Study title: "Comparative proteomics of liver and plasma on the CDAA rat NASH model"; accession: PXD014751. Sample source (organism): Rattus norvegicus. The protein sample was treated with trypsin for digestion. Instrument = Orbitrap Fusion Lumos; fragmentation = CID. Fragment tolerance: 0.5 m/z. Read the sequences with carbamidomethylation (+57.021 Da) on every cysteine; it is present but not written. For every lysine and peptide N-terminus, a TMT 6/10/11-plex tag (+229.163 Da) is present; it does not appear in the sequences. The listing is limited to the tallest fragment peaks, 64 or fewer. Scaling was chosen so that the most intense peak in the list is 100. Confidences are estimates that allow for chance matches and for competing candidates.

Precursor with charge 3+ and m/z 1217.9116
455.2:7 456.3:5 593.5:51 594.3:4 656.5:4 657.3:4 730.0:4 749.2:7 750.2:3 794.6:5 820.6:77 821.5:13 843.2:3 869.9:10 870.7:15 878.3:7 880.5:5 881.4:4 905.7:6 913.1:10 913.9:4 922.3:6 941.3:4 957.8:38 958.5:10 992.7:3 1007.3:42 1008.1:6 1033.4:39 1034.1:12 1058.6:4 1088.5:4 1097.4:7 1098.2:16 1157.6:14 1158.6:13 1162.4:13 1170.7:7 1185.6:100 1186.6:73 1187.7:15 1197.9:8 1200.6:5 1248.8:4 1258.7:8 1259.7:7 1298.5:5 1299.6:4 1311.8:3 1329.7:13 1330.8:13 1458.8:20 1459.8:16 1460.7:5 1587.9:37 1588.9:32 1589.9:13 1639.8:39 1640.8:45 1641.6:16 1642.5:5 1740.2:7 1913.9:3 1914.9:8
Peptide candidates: {"GLGIDEDEVTAEEPSAAVPDEIPPLEGDEDASR": "fairly confident"}
PTMs: only the fixed ones
Molecular formula: C151[13C]4H244N37[15N]O63
Calculated mass: 3650.7162 Da
Error: -0.9 ppm
Backbone bonds with an ion: 13 of 32
Neutral mass: 3650.713 Da
Order taken from the database: G1-E8, P14-S15, P19-I22, P23-L25, G27-R33
Fragment ions: y11++ (593.5); y7 (749.2); y7 13C (750.2); y15++ (820.6); y16++ (869.9); y8 (878.3); y17++ (905.7); b16-H2O++ (913.1); y18++ (941.3); b17++ (957.8); b18++ (1007.3); y20++ (1033.4); b8 (1058.6); y21++ (1097.4); b9 (1157.6); y22++ (1162.4); y11 (1185.6); y11 13C (1186.6); y23++ (1197.9); b10 (1258.7); b10 13C (1259.7); b11 (1329.7); b12 (1458.8); b12 13C (1459.8); b13 (1587.9); b13 13C (1588.9); y15 (1639.8); y15 13C (1640.8); b17 (1913.9)